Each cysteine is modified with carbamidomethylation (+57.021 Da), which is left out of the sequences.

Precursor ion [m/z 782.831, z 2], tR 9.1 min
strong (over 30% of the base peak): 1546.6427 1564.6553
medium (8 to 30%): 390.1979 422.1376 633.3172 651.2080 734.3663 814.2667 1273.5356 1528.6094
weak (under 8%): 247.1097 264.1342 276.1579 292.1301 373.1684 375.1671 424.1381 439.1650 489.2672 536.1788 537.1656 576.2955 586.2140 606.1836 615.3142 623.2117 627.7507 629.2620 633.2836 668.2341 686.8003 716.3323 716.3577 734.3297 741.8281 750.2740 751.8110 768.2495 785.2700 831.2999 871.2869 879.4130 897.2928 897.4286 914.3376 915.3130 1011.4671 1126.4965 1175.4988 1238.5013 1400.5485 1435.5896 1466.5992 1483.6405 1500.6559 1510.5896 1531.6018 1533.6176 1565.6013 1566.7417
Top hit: QYM(ox)DNYTGSVNEK
Match confidence: 99%
Modifications: oxidation on M3
Theoretical neutral mass: 1563.6511 Da
Matched intensity: 58%
Backbone bonds with an ion: 10 of 12
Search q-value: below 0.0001
From protein: Polyribonucleotide nucleotidyltransferase (pnp, B2UNA9)
Protein positions: 363-375
Peak identities:
| m/z | ion |
|---|---|
| 264.13 | a2+ |
| 276.16 | y2+ |
| 292.13 | b2+ |
| 373.17 | y3-NH3+ |
| 375.17 | b3-CH4SO+ |
| 390.20 | y3+ |
| 422.14 | b3-NH3+ |
| 439.17 | b3+ |
| 489.27 | y4+ |
| 536.18 | b4-H2O+ |
| 537.17 | b4-NH3+ |
| 576.30 | y5+ |
| 615.31 | y6-H2O+ |
| 633.32 | y6+ |
| 651.21 | b5-NH3+ |
| 668.23 | b5+ |
| 716.36 | y7-H2O+ |
| 734.37 | y7+ |
| 814.27 | b6-NH3+ |
| 831.30 | b6+ |
| 879.41 | y8-H2O+ |
| 897.43 | y8+ |
| 914.34 | b7-H2O+ |
| 915.31 | b7-NH3+ |
| 1011.47 | y9+ |
| 1126.50 | y10+ |
| 1273.54 | y11+ |
| 1400.55 | b12-H2O+ |
| 1564.66 | precursor+ |

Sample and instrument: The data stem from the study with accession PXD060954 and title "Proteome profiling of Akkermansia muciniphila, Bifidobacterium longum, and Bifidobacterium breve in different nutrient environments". The sample was prepared from Akkermansia muciniphila ATCC BAA-835. Experimental condition: strain: ATCC BAA-835; treatment: monoculture; medium: BHI base medium; material: cell pellet; time: 24 h. The digest was prepared with trypsin. The experiment used timsTOF Pro as its mass spectrometer.